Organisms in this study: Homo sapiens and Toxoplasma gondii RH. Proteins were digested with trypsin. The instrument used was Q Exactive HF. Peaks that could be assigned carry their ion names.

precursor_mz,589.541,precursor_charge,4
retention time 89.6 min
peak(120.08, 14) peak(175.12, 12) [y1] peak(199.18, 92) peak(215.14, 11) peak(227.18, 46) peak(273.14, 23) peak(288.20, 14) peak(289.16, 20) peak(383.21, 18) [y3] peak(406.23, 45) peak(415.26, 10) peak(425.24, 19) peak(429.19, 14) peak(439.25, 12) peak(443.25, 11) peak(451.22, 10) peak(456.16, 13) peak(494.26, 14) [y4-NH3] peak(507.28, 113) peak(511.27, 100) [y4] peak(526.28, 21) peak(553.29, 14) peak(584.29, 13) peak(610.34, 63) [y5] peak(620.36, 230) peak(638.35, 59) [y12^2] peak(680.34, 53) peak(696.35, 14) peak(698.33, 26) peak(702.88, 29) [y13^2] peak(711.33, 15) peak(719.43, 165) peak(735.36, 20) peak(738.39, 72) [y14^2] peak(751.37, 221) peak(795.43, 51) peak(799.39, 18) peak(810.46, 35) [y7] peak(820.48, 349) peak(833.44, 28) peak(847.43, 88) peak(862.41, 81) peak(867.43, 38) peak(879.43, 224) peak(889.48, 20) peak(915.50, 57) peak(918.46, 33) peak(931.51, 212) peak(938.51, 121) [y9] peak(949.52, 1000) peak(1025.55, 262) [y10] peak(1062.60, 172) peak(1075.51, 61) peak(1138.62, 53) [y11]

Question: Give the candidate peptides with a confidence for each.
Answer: EC(cam)TTSSTLAEHLSGASLVQHAR
Confidence in the match: high
Probable second peptide in the scan: LLETVLTSTAK, charge 2, m/z 588.35; its peaks: b2 227.18, y4 406.23, y5 507.28, y6 620.36, y7 719.43, y8 820.48, y9 949.52, y10 1062.60